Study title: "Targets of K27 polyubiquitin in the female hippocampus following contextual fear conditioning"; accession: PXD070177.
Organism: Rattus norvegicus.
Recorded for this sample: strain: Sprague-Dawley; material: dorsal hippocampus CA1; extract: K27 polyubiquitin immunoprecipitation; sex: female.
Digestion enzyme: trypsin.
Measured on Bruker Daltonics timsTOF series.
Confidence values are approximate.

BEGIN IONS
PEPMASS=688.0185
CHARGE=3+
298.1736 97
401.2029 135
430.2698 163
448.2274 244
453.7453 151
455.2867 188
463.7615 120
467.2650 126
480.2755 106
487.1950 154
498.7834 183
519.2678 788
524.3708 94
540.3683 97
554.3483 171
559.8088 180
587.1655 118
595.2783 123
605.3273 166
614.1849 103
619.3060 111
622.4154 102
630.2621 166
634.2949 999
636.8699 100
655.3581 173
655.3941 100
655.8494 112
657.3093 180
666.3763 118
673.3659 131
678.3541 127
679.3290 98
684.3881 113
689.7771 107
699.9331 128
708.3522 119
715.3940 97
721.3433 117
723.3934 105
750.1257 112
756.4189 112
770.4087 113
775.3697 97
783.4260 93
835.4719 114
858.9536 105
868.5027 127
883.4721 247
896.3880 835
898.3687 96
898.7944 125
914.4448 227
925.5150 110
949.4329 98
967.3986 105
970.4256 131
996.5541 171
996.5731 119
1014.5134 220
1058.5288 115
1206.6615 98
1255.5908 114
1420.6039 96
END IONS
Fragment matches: 448.2274 y3+ +C[+57.0215]IR, 519.2678 y4+ +A, 634.2949 y5+ +D, 896.3880 y7+ +DF, 455.2867 b4+, 925.5150 b8+, 996.5541 b9+ +A
Possible identities: {"ILLDLVEEAVADFDAC[+57.0215]IR": 0.90}
Mods: carbamidomethylation on C16; Elemental formula: C91H148N22O30S; Matched intensity: 32%; Backbone bonds with an ion: 7 of 17; Species: Rattus norvegicus; Stretches of unproven order: I1-D4, L5-E8, V10-A11, D12-F13, C16-R18